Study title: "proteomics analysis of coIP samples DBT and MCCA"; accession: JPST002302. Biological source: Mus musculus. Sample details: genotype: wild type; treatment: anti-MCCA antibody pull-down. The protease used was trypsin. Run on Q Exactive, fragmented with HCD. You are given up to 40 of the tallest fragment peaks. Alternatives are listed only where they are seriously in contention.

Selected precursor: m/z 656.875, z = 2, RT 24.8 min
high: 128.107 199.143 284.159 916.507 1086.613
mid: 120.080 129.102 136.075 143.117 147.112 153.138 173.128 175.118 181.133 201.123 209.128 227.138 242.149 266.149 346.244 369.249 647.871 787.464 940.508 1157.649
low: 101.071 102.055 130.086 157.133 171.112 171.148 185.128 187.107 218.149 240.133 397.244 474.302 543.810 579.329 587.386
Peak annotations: {"y1 +K": 147.11, "y2 +A": 218.15, "y3 +K": 346.24, "y4 +Q": 474.30, "y5 +L": 587.39, "y7 +EA": 787.46, "y8 +E": 916.51, "y10 +GL": 1086.61, "y10 2+": 543.81, "y11 +A": 1157.65, "y11 2+": 579.33, "b2 +[Acetyl]-LA": 227.14, "b3 +G": 284.16, "b4 +L": 397.24, "y1-H2O": 129.10, "y1-NH3": 130.09, "y2-NH3": 201.12, "b2-H2O": 209.13, "b3-H2O": 266.15, "a1": 128.11, "a2": 199.14, "a4": 369.25, "precursor-H2O 2+": 647.87, "int GL-CO": 143.12, "int AL-CO": 157.13, "int GL": 171.11, "int AL": 185.13, "int LQ": 242.15, "imm. Q": 101.07, "imm. E": 102.06}
Sequence: [Acetyl]-LAGLEEALQKAK
Chance of being right: 0.85
Runners-up: n/a
Molecular formula: C58H101N15O19; Monoisotopic mass: 1311.7398 Da; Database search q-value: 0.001; Protein: Keratin, type II cuticular Hb2 (Krt82, Q99M74); Residues: 380-391; Species: Mus musculus; Measured neutral mass: 1311.735 Da